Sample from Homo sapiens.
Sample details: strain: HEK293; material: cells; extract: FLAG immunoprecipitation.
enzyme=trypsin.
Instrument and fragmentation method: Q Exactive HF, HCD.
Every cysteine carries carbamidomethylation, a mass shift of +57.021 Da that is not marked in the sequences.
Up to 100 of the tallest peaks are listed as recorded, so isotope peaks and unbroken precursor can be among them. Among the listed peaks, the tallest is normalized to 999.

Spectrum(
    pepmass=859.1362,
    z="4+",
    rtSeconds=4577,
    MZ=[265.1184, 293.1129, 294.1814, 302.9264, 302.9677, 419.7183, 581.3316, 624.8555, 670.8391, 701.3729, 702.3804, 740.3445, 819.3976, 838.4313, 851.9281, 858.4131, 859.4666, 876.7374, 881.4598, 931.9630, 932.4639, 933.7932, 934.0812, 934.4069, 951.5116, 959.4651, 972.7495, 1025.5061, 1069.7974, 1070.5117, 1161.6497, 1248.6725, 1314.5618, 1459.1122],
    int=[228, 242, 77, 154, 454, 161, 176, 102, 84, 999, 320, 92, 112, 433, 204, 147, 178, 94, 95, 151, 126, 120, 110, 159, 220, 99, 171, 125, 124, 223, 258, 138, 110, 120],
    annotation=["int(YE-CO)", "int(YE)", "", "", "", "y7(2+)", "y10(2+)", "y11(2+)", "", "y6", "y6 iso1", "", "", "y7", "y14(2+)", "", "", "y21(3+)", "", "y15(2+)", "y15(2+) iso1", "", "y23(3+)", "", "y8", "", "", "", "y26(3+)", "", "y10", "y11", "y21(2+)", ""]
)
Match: LLYEDGDSDDDFWCHMWSPLIHPVGWSR (confidence 0.90)
Mods: only the fixed ones; Molecular formula: C156H213N39O46S2; Intensity explained: 64%; Backbone bonds with an ion: 10 of 27; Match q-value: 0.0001; Precursor neutral mass: 3432.516 Da